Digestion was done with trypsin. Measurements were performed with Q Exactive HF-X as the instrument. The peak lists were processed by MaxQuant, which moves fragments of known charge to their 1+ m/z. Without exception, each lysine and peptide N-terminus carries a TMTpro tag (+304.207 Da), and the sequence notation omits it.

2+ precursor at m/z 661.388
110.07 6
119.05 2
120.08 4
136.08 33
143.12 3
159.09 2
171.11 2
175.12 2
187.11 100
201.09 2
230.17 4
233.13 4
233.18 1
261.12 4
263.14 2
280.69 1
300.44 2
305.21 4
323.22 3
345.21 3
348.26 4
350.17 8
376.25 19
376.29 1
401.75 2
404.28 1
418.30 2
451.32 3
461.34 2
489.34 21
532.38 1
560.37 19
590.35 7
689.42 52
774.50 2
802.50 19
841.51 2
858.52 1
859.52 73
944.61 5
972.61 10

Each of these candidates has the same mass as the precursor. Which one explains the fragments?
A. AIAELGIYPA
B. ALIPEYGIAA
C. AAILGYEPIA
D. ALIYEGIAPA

Option A. Count of matched b and y ions: 9 for A, 2 for B, 2 for C and 3 for D.

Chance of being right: 99%
Annotated peaks: 187.11 (y2), 859.52 (b6), 689.42 (b4), 136.08 (Y immonium), 489.34 (b2), 376.25 (b1), 560.37 (b3), 802.50 (b5), 972.61 (b7), 350.17 (y3), 944.61 (a7), 233.13 (internal-YP-CO), 305.21 (intact tag), 261.12 (internal-YP), 348.26 (a1), 143.12 (internal-LG-CO), 461.34 (a2), 774.50 (a5), 171.11 (internal-LG), 841.51 (b6-H2O), 201.09 (internal-AE), 532.38 (a3)